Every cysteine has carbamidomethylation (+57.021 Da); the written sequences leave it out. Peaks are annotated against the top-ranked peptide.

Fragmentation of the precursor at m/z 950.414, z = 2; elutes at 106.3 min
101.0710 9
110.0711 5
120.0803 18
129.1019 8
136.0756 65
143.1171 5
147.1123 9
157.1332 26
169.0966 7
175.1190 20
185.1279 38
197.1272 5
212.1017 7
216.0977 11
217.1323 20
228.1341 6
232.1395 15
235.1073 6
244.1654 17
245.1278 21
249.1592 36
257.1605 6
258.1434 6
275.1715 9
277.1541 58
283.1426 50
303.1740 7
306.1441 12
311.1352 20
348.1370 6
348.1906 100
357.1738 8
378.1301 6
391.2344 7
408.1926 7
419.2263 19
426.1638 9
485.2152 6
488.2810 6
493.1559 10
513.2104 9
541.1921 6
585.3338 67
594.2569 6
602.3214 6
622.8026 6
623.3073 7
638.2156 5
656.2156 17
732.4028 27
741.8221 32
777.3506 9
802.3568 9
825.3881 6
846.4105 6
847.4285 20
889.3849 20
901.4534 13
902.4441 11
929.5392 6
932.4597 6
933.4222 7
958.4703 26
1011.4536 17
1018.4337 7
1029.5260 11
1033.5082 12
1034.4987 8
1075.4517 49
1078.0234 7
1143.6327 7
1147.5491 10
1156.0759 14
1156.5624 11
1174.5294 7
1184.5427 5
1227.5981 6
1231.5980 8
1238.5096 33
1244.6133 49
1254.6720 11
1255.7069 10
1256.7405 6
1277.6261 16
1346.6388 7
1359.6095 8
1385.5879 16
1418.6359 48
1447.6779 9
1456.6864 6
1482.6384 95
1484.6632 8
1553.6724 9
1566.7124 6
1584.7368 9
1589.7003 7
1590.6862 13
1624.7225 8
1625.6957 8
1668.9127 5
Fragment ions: 147.1123 y1, 275.1715 y2, 488.2810 y5, 585.3338 y6, 732.4028 y7, 847.4285 y8, 1033.5082 y9, 1147.5491 y10, 1244.6133 y11, 622.8026 y11++, 311.1352 b2, 426.1638 b3, 541.1921 b4, 656.2156 b5, 129.1019 y1-H2O, 257.1605 y2-H2O, 258.1434 y2-NH3, 283.1426 a2, 212.1017 internal PGG, 378.1301 internal FDD, 493.1559 internal FDDD, 513.2104 internal DPNW, 101.0710 imm. Q, 120.0803 imm. F, 136.0756 imm. Y, 623.3073 y11++ isotope
First choice: YFDDDPNWDFPGGVQK
Confidence: 0.99
Modifications: none
Elemental formula: C88H114N20O28
Calculated monoisotopic mass: 1898.8111 Da
Intensity explained: 29%
Bonds covered: 12 of 15
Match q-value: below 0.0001
Precursor neutral mass: 1898.813 Da
Order not fixed by the main ion series: Y1-F2, G12-V14

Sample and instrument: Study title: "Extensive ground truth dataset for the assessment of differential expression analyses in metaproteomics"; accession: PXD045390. Cleavage enzyme: trypsin. Tandem mass spectra were obtained on Orbitrap Exploris 480 by means of HCD fragmentation.